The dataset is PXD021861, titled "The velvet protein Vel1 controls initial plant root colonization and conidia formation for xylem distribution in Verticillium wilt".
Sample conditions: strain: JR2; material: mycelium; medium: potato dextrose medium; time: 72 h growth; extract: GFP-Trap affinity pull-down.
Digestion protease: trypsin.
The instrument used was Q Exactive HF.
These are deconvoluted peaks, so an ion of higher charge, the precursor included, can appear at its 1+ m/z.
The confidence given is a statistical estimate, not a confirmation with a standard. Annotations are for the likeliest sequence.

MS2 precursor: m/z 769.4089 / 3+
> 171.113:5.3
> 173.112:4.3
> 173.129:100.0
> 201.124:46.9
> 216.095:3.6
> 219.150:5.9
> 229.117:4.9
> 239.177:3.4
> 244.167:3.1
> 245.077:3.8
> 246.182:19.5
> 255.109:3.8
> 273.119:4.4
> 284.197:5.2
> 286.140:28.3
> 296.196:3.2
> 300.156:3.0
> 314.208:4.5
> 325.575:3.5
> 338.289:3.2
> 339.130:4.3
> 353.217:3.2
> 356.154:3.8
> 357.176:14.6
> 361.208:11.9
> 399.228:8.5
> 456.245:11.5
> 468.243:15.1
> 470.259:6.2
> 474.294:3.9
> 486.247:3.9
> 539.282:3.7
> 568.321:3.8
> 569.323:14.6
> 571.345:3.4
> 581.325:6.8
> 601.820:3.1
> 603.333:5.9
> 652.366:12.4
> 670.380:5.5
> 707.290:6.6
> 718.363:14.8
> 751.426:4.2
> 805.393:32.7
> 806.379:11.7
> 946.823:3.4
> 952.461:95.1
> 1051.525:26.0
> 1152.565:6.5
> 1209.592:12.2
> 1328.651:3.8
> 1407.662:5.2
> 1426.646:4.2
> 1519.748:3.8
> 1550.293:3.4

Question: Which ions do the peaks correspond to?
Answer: 246.18 is y2 +VK, 361.21 is y3 +D, 474.29 is y4 +L, 603.33 is y5 +E, 718.36 is y6 +D, 805.39 is y7 +S, 952.46 is y8 +F, 1051.53 is y9 +V, 1152.57 is y10 +T, 1209.59 is y11 +G, 201.12 is b2 +SI, 314.21 is b3 +L, 486.25 is b5 +GD, 670.38 is b7 +LA, 1407.66 is y13-NH3, 1519.75 is y14-H2O, 296.20 is b3-H2O, 353.22 is b4-H2O, 468.24 is b5-H2O, 581.33 is b6-H2O, 652.37 is b7-H2O, 751.43 is b8-H2O, 173.13 is a2, 171.11 is internal-LG, 229.12 is internal-DL, 245.08 is internal-DE, 255.11 is internal-TNG-H2O, 273.12 is internal-TNG, 284.20 is internal-ILG, 286.14 is internal-LGD, 300.16 is internal-DLA, 357.18 is internal-GDLA

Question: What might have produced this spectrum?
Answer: SILGDLAVLTNGTVFSDELDVK
Confidence: high
Could also be: -

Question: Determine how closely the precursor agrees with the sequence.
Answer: The calculated m/z is 769.4090, so the error is -0.2 ppm.

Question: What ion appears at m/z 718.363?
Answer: The ion observed at m/z 718.363 is y6. It represents the last 6 residues (DELDVK), charge 1+.

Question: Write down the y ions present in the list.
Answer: y2, y3, y4, y5, y6, y7, y8, y9, y10 and y11.

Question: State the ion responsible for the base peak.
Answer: The peak at m/z 173.129 is the ion a2, which here means the first 2 residues (SI), charge 1+, minus CO.